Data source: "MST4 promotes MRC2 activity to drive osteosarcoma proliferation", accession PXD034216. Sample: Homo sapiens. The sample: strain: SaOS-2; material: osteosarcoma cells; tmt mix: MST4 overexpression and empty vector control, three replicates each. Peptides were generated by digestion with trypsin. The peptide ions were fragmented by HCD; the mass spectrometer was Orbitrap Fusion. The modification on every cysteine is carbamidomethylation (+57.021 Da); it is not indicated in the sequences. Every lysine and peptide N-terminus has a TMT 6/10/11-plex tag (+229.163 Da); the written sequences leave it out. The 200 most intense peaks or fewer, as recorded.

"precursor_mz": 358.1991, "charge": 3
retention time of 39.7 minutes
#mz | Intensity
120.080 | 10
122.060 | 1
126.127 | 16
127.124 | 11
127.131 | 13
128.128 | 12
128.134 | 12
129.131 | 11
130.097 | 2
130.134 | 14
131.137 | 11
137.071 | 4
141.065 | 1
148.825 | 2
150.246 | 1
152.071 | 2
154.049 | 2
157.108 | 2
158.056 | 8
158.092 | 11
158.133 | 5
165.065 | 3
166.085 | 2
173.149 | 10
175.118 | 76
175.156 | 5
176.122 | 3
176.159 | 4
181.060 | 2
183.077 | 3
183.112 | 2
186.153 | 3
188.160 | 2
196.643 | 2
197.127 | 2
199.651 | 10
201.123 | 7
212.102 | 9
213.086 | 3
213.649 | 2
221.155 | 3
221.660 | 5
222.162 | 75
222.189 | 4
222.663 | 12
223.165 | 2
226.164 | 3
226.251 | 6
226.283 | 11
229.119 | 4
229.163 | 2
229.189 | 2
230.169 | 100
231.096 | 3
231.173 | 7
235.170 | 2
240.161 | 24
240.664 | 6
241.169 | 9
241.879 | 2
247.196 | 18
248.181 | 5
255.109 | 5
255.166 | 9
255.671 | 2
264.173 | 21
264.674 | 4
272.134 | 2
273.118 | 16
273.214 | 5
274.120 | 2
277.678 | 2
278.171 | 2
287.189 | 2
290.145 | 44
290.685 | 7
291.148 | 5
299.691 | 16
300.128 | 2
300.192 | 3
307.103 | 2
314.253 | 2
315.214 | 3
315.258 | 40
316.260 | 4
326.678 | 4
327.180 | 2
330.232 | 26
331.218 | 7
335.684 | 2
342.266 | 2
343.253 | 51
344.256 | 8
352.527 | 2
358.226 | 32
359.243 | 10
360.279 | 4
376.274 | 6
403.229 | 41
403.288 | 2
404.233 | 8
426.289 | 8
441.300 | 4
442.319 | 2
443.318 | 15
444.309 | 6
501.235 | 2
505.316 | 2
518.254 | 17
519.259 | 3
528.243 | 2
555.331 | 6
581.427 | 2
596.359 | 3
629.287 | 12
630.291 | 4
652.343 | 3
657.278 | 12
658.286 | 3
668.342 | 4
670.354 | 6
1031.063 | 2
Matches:
1. DLPDEVR (65%)
2. something unlisted (35%)
Observed mass: 1071.575 Da
Peak assignments:
m/z 230.17: cleaved tag
m/z 175.12: y(1)
m/z 403.23: y(3)
m/z 518.25: y(4)
m/z 126.13: reporter
m/z 130.13: reporter
m/z 127.13: reporter
m/z 128.13: reporter
m/z 128.13: reporter
m/z 129.13: reporter
m/z 127.12: reporter
m/z 131.14: reporter
m/z 158.09: y(1)-NH3
m/z 404.23: y(3)+i
m/z 231.17: cleaved tag+i
m/z 555.33: b(3)
m/z 670.35: b(4)
m/z 176.12: y(1)+i
m/z 652.34: b(4)-H2O
m/z 519.26: y(4)+i
m/z 157.11: y(1)-H2O